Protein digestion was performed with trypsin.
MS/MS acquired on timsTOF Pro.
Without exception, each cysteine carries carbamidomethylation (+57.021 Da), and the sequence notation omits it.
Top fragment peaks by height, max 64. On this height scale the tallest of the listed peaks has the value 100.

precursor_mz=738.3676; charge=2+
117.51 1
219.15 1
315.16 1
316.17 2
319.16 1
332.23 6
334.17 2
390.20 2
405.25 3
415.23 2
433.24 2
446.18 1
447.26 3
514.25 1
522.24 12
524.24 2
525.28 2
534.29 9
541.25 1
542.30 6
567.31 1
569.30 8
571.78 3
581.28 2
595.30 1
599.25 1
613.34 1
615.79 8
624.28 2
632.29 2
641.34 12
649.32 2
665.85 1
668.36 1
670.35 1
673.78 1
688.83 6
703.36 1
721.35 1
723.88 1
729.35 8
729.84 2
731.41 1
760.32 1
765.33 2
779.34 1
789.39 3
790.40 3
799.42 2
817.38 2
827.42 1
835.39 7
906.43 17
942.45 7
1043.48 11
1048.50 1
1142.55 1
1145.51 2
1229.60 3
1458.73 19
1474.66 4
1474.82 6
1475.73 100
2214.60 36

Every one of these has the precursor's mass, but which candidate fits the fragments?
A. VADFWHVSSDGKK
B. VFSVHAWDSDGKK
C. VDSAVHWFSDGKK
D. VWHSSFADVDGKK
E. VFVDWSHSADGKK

It is B, VFSVHAWDSDGKK.

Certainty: very strong
Labelled peaks: 219.15 a2+, 316.17 b3-H2O+, 332.23 y3+, 334.17 b3+, 405.25 a4+, 415.23 b4-H2O+, 433.24 b4+, 447.26 y4+, 522.24 y9++, 534.29 y5+, 571.78 y10++, 613.34 a6+, 632.29 y6-NH3+, 641.34 b6+, 649.32 y6+, 688.83 y12++, 729.35 precursor-H2O++, 799.42 a7+, 817.38 y7-H2O+, 827.42 b7+, 835.39 y7+, 906.43 y8+, 942.45 b8+, 1043.48 y9+, 1142.55 y10+, 1229.60 y11+, 1475.73 precursor+